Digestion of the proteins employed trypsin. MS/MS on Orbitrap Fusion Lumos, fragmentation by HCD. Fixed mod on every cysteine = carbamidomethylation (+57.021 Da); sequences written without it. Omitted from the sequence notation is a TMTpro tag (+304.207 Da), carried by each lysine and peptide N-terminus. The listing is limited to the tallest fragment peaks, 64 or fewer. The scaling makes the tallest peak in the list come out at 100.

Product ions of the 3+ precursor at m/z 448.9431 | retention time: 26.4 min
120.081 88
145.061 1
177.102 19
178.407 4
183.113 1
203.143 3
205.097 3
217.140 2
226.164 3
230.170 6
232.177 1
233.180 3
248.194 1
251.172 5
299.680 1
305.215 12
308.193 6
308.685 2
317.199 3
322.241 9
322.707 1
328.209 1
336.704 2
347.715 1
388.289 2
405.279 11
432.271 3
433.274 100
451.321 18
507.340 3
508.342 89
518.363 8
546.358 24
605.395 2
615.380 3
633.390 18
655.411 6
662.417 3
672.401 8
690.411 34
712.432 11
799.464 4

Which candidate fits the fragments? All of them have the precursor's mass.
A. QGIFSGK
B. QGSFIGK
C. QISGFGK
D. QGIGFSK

C, which is QISGFGK. Per candidate, the matched b and y ions number 4 for A, 4 for B, 11 for C and 3 for D.

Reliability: 99%
Identified fragments: 120.08 [Imm-F]; 145.06 [internal SG]; 177.10 [internal GF-CO]; 205.10 [internal GF]; 226.16 [y1(2+)]; 305.22 [tag ion]; 328.21 [y3(2+)]; 405.28 [a1]; 433.27 [b1]; 451.32 [y1]; 508.34 [y2]; 518.36 [a2]; 546.36 [b2]; 605.40 [a3]; 615.38 [b3-H2O]; 633.39 [b3]; 655.41 [y3]; 662.42 [a4]; 672.40 [b4-H2O]; 690.41 [b4]; 712.43 [y4]; 799.46 [y5]